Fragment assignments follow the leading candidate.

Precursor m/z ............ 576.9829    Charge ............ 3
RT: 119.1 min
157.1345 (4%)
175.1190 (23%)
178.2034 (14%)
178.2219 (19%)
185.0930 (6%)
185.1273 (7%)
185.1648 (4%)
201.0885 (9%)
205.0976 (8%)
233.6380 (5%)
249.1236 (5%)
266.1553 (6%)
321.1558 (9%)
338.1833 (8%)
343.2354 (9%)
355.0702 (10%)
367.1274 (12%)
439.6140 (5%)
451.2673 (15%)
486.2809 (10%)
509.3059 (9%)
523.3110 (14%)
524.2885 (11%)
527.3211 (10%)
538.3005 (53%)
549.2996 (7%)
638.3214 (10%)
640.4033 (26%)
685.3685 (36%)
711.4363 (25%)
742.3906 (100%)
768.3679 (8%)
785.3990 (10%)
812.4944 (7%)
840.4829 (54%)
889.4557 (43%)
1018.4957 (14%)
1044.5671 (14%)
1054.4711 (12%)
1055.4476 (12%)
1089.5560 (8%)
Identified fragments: y1 +R (175.1190); y2 +Y (338.1833); y3 +L (451.2673); y4 +S (538.3005); y5 +F (685.3685); y6 +G (742.3906); y7 +F (889.4557); y8 +E (1018.4957); b3 +KIT (343.2354); b5 +PS (527.3211); b6 +L (640.4033); b7 +A (711.4363); b8 +E (840.4829); b10 +FG (1044.5671); y2-NH3 (321.1558); b5-H2O (509.3059); a8 (812.4944); LA-CO internal (157.1345); PS internal (185.0930); LA internal (185.1273); AE internal (201.0885); FG internal (205.0976)
Possible sequences:
1. KITPSLAEFGFSLYR (confidence 99%)
Mods: none; Specificity: one end was not made by the enzyme

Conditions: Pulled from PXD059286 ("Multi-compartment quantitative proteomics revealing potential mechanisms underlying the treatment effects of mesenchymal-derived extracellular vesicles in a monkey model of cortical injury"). This one is from Macaca mulatta. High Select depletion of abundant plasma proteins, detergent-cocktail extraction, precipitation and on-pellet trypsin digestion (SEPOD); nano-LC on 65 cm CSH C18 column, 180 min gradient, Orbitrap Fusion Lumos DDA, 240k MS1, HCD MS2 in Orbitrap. Experimental condition: material: depleted plasma; health: cortical injury of primary motor cortex; time: 14 days after injury (before second infusion). Digested with trypsin. Tandem mass spectra were obtained on Orbitrap Fusion Lumos by means of HCD fragmentation.